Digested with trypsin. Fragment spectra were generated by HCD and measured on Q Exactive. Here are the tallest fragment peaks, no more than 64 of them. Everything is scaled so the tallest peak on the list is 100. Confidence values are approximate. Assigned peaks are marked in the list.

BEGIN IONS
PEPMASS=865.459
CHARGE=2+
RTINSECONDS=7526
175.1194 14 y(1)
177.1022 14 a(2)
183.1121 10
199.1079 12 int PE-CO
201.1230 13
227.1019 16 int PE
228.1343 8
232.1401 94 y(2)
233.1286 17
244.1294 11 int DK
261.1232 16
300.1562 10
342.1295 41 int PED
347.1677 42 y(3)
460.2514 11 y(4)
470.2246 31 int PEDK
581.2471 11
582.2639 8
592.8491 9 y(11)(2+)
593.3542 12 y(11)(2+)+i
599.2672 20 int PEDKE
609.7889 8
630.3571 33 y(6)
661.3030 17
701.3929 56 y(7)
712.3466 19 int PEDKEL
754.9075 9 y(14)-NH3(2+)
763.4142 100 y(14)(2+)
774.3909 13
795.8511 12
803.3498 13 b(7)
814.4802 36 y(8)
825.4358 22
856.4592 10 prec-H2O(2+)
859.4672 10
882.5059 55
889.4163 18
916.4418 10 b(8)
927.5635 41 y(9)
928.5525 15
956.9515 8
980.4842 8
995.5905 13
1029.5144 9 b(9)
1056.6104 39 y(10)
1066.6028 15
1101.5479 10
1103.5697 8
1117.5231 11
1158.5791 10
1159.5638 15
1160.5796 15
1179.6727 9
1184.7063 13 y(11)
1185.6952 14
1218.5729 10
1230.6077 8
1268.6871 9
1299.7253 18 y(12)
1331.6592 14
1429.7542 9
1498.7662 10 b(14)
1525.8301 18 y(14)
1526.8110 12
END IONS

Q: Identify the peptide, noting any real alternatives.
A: GFPEDKELIAGIIN(deam)GR 99%

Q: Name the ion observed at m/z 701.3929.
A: The signal at m/z 701.3929 corresponds to y(7), namely the last 7 residues (AGIINGR), charge 1+.

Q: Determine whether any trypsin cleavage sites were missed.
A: 1 found, after K6.

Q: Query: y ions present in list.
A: y1, y2, y3, y4, y6, y7, y8, y9, y10, y11, y12 and y14.